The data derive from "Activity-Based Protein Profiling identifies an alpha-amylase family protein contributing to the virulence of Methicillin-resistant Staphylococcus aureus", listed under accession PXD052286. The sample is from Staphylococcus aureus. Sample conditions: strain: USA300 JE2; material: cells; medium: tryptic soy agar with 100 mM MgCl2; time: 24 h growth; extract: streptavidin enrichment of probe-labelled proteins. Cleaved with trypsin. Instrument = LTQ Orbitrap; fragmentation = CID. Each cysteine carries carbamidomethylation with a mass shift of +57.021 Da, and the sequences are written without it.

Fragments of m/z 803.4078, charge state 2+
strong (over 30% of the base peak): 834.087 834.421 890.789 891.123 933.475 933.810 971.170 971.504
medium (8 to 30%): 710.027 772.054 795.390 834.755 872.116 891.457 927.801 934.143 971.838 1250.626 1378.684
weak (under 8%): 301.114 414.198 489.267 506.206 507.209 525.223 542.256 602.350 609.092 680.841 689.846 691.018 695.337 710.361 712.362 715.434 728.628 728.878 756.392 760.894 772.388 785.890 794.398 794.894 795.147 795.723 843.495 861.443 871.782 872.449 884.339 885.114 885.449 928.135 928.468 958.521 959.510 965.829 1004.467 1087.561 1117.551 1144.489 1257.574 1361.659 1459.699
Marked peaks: 489.267 -> y4+; 602.350 -> y5+ +I; 715.434 -> y6+ +I; 843.495 -> y7+ +Q; 958.521 -> y8+ +D; 1087.561 -> y9+ +E; 1250.626 -> y10+ +Y; 1378.684 -> y11+ +Q; 689.846 -> y11++; 1004.467 -> b8+; 1117.551 -> b9+ +I; 1459.699 -> b12+ +NDL; 1361.659 -> y11-NH3+; 680.841 -> y11-H2O++; 794.398 -> p-H2O++; 794.894 -> p-NH3++
Candidate: VQQYEDQIINDLK
P(correct): 0.90
Calculated mass: 1604.8046 Da
Error: -2.2 ppm
Matched intensity: 10%
Bond coverage: 9 of 12
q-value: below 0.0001
From protein: Putative dipeptidase SAV1751 (SAV1751, Q7A2R1)